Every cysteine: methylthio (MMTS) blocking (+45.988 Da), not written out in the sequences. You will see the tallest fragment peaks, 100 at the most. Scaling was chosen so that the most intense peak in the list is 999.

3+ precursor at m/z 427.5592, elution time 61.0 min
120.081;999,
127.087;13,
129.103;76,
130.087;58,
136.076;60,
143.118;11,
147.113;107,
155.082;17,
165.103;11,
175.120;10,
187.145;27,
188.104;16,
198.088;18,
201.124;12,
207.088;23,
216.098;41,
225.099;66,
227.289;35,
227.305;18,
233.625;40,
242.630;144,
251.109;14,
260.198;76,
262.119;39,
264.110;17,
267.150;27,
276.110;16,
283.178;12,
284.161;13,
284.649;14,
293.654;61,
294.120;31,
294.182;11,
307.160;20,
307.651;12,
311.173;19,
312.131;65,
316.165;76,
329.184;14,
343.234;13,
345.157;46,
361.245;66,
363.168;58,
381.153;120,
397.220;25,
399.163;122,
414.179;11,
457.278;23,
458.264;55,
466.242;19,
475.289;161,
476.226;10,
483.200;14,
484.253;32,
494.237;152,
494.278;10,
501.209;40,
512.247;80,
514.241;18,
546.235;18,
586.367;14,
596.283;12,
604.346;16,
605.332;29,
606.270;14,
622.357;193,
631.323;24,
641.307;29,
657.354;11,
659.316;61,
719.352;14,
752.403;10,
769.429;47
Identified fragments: 120.081 is F immonium | 129.103 is y1-H2O | 130.087 is y1-NH3 | 147.113 is y1 | 188.104 is NT-CO internal | 198.088 is NT-H2O internal | 201.124 is SI internal | 207.088 is SH-H2O internal | 216.098 is NT internal | 225.099 is SH internal | 260.198 is y2 | 262.119 is FN internal | 294.120 is b3-H2O | 311.173 is NTL-H2O internal | 312.131 is b3 | 329.184 is NTL internal | 343.234 is y3-H2O | 345.157 is FNT-H2O internal | 361.245 is y3 | 363.168 is FNT internal | 381.153 is b4-H2O | 399.163 is b4 | 457.278 is y4-H2O | 458.264 is y4-NH3 | 475.289 is y4 | 484.253 is a5 | 494.237 is b5-H2O | 512.247 is b5 | 604.346 is y5-H2O | 605.332 is y5-NH3 | 622.357 is y5 | 631.323 is a6 | 641.307 is b6-H2O | 659.316 is b6 | 752.403 is y6-NH3 | 769.429 is y6
Plausible peptides:
  SSHSIFFNTLK (99%)
Calculated monoisotopic mass: 1279.6561 Da | Intensity explained: 77% | Bond coverage: 8 of 10 | Neutral mass: 1279.656 Da | Order not shown by the fragments: S1-H3

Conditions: Biological source: Arabidopsis thaliana. Recorded for this sample: strain: Col-0; material: seedlings, 7-day-old; extract: streptavidin pull-down of biotinylated proteins, on-bead trypsin digest. Proteins were cut into peptides with trypsin. MS2 spectra: HCD, acquired on Orbitrap Exploris 480.